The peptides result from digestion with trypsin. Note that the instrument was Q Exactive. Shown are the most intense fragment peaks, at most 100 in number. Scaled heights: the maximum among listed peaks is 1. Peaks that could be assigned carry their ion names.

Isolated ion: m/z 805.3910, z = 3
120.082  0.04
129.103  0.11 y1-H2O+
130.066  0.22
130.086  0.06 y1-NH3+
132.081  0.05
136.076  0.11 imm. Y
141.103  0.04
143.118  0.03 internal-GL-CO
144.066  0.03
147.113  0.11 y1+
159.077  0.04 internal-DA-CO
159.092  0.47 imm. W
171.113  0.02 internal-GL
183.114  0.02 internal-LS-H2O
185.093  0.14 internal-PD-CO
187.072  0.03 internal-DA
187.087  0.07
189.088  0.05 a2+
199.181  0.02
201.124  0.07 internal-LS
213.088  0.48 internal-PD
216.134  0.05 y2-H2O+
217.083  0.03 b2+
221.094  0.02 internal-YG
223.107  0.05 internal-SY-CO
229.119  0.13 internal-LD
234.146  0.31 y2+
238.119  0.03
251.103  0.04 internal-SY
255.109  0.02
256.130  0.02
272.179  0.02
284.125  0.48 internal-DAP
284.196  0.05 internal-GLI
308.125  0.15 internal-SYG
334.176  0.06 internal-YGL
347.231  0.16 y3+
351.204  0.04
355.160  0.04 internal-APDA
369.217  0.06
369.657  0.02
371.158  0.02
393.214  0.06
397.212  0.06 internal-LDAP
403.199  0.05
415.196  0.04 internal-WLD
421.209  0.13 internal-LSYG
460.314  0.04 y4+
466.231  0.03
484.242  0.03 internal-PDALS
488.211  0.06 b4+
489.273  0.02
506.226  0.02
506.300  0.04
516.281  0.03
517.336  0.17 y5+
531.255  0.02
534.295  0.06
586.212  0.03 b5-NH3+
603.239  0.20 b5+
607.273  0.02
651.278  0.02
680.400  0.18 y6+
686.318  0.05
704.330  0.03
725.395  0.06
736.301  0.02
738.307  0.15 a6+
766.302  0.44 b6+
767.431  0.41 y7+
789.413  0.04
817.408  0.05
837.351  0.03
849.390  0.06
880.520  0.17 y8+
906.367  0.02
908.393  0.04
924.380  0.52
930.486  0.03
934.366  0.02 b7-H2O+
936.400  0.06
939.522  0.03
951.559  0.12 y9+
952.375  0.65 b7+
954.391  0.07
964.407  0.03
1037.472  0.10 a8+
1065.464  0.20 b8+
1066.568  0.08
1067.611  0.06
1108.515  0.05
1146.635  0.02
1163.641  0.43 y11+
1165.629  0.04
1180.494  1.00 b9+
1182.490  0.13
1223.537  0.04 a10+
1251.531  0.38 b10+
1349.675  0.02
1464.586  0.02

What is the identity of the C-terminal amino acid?
Lysine (K)

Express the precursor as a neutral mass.
2413.151 Da; that is (m/z − 1.00728) times 3.

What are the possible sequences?
DTDRDYWLDAPDALSYGLISK - 99%

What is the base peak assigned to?
Ion b9+ is the peak at m/z 1180.494: the first 9 residues (DTDRDYWLD), charge 1+.

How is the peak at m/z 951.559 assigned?
That peak, m/z 951.559, is y9+: the last 9 residues (ALSYGLISK), charge 1+.

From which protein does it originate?
ATP-dependent Clp protease proteolytic subunit (clpP, A0A0B7GZ26, Treponema phagedenis), residues 166 to 186.